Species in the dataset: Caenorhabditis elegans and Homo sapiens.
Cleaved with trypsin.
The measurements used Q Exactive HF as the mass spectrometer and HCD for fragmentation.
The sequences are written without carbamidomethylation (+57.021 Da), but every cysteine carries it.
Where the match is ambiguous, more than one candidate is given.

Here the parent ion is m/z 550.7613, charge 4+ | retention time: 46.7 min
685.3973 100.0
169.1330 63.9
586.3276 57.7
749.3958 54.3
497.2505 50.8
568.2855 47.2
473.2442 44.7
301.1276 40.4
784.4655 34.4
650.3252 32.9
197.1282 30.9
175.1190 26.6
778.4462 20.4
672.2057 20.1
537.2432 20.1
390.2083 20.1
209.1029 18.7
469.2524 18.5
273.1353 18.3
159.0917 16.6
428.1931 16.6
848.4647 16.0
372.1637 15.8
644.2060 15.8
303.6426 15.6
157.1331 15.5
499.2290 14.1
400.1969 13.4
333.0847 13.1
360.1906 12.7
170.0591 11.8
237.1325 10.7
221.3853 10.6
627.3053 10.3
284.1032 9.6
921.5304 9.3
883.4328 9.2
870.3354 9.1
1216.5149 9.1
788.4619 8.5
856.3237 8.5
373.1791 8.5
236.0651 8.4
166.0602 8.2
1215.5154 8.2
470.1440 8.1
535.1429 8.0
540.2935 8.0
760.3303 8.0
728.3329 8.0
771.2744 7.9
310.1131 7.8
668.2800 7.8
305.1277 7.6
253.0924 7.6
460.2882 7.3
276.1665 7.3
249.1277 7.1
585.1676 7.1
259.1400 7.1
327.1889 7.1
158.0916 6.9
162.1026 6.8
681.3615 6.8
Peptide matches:
1. PVYHALSDCGDHVVIM(+15.99)NTR (high)
Formula: C93H146N28O30S2 | Calculated mass: 2199.0201 Da | Precursor mass error: -1.8 ppm | Explained intensity: 68% | Bonds covered: 14 of 18 | Protein match: Large ribosomal subunit protein uL13m (MRPL13, Q9BYD1) | Position in protein: 45-63 | Measured neutral mass: 2199.016 Da | Residues whose order the peaks leave open: P1-V2, S7-D8, C9-D11
Peaks accounted for:
685.3973 100.0 (y6-CH4SO)
169.1330 63.9 (a2)
586.3276 57.7 (y5-CH4SO)
749.3958 54.3 (y6)
497.2505 50.8 (b4)
568.2855 47.2 (b5)
473.2442 44.7 (y4-CH4SO)
301.1276 40.4 (?)
784.4655 34.4 (y7-CH4SO)
650.3252 32.9 (y5)
197.1282 30.9 (b2)
175.1190 26.6 (y1)
778.4462 20.4 (?)
672.2057 20.1 (?)
537.2432 20.1 (y4)
390.2083 20.1 (y3)
209.1029 18.7 (?)
469.2524 18.5 (a4)
273.1353 18.3 (?)
159.0917 16.6 (?)
428.1931 16.6 (?)
848.4647 16.0 (y7)
372.1637 15.8 (YHA internal)
644.2060 15.8 (?)
303.6426 15.6 (?)
157.1331 15.5 (?)
499.2290 14.1 (?)
400.1969 13.4 (VYH internal)
333.0847 13.1 (DCG internal)
360.1906 12.7 (b3)
170.0591 11.8 (?)
237.1325 10.7 (?)
221.3853 10.6 (?)
627.3053 10.3 (?)
284.1032 9.6 (?)
921.5304 9.3 (y8-CH4SO)
883.4328 9.2 (b8)
870.3354 9.1 (?)
1216.5149 9.1 (b11 13C)
788.4619 8.5 (?)
856.3237 8.5 (?)
373.1791 8.5 (y3-NH3)
236.0651 8.4 (?)
166.0602 8.2 (?)
1215.5154 8.2 (b11)
470.1440 8.1 (CGDH internal)
535.1429 8.0 (?)
540.2935 8.0 (a5)
760.3303 8.0 (y13²⁺)
728.3329 8.0 (y13-CH4SO²⁺)
771.2744 7.9 (?)
310.1131 7.8 (GDH internal)
668.2800 7.8 (?)
305.1277 7.6 (?)
253.0924 7.6 (?)
460.2882 7.3 (?)
276.1665 7.3 (y2)
249.1277 7.1 (b4²⁺)
585.1676 7.1 (?)
259.1400 7.1 (y2-NH3)
327.1889 7.1 (?)
158.0916 6.9 (y1-NH3)
162.1026 6.8 (?)
681.3615 6.8 (b6)